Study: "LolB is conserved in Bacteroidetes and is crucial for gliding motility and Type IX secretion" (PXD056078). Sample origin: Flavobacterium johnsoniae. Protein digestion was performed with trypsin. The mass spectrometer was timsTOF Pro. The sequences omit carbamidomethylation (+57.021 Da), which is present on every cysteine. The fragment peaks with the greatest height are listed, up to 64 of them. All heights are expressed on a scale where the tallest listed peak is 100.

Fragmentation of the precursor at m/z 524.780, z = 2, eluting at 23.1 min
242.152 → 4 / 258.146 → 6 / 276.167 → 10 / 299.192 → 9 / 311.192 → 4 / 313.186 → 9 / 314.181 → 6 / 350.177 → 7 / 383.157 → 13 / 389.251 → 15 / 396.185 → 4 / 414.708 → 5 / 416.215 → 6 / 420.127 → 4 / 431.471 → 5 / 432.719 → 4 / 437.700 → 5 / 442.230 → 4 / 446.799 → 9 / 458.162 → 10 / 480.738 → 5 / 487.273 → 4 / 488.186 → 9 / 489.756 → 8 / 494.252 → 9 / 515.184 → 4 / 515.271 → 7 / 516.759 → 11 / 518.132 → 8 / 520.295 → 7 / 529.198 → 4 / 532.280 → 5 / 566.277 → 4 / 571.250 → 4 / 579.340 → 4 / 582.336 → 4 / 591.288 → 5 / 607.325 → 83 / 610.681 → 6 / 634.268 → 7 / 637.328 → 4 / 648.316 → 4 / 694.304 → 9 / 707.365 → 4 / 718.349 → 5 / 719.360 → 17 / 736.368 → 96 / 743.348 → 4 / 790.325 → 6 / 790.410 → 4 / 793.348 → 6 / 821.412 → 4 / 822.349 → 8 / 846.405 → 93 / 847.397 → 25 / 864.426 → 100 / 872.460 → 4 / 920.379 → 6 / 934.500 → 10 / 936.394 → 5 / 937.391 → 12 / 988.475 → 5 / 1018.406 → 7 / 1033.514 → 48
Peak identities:
mz,ion
276.167,y2
389.251,y3
520.295,y4
607.325,y5
736.368,y6
864.426,y7
432.719,y7(2+)
313.186,b3
442.230,b4
847.397,y7-NH3
242.152,int. LQ
Best candidate: ALQESMITR
Conf.: 0.99
Not ruled out: none in contention
PTMs: none
Calculated mass: 1047.5383 Da
Order not shown by the fragments: A1-L2, T8-R9